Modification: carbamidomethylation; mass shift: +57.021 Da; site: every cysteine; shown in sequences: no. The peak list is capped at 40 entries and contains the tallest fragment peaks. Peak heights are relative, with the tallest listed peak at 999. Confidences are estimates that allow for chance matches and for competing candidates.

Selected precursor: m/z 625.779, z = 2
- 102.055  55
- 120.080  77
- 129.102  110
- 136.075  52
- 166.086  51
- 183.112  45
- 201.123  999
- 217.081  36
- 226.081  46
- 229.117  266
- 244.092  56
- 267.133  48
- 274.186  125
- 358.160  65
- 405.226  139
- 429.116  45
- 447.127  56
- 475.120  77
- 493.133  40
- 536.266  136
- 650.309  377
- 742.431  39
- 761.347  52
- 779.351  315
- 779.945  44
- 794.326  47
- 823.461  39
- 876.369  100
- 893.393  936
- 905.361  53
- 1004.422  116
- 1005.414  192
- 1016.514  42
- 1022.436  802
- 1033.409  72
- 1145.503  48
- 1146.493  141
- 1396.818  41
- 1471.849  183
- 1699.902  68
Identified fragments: 274.186 [y2 +RV], 405.226 [y3 +M], 536.266 [y4 +M], 650.309 [y5 +N], 779.351 [y6 +E], 893.393 [y7 +N], 1022.436 [y8 +E], 229.117 [b2 +DL], 358.160 [b3 +E], 761.347 [y6-H2O], 876.369 [y7-NH3], 1004.422 [y8-H2O], 1005.414 [y8-NH3], 201.123 [a2], 226.081 [internal EN-H2O], 244.092 [internal EN], 102.055 [immonium E]
Ranked matches: {"DLENENMMRV": "secure"}
Molecular formula: C49H83N15O19S2
Theoretical neutral mass: 1249.5431 Da
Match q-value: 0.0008
Source protein: Formin-like protein 3 (FMNL3, Q8IVF7)
Residues: 414-423
Precursor neutral mass: 1249.543 Da
Order not fixed by the main ion series: D1-L2, R9-V10

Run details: Sample details: organism: Homo sapiens infected with Mycobacterium bovis BCG; strain: THP-1; material: macrophage-like cells (PMA-differentiated); treatment: infection with BCG-GFP; extract: HLA class I-bound peptides (W6/32 immunoprecipitation); fraction: pooled odd HPLC fractions. Enzyme field: none; sample not digested. Instrument of acquisition: Orbitrap Fusion Lumos.